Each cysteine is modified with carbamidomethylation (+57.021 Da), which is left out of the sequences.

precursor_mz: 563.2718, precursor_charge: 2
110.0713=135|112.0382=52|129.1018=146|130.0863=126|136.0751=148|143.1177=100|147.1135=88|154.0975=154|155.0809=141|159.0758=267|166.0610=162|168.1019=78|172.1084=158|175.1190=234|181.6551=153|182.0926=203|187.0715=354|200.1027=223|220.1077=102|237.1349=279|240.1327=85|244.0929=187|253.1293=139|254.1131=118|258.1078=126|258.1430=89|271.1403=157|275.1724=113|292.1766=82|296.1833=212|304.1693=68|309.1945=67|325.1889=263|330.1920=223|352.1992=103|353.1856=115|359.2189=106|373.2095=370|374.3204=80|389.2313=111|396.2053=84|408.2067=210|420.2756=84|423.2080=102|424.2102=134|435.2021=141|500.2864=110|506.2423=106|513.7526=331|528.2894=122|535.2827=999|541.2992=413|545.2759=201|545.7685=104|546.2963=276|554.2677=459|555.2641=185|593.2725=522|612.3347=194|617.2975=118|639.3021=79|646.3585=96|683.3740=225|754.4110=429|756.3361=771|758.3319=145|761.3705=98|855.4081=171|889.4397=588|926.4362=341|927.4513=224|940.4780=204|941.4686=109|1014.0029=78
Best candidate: QAAVYSACQK, 99%
PTMs: only the fixed ones; Monoisotopic mass: 1124.5284 Da; Matched intensity: 30%; From protein: FAD-containing monooxygenase EthA (ethA, P9WNF9)
Peak labels:
- y1, 147.1135
- y2, 275.1724
- y3, 435.2021
- y4, 506.2423
- y5, 593.2725
- y6, 756.3361
- y7, 855.4081
- y8, 926.4362
- b2, 200.1027
- b3, 271.1403
- y1-H2O, 129.1018
- y1-NH3, 130.0863
- y2-NH3, 258.1430
- b2-H2O, 182.0926
- b3-H2O, 253.1293
- b3-NH3, 254.1131
- b4-H2O, 352.1992
- b4-NH3, 353.1856
- a2, 172.1084
- precursor-H2O++, 554.2677
- imm(Y), 136.0751
Probably mixed in: DAGEAAAPAPEK, charge 2, m/z 563.77; its peaks: b2 187.0715, b3 244.0929, y3 373.2095, y5 541.2992, y6 612.3347, y7 683.3740, y8 754.4110, y10 940.4780

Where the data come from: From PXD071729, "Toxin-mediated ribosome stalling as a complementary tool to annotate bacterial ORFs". The origin of the sample is Mycobacterium tuberculosis H37Rv. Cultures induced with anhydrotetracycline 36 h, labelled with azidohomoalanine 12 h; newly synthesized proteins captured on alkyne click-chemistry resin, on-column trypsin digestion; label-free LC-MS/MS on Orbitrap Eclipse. Digestion: trypsin. The peptides were measured on Orbitrap Eclipse.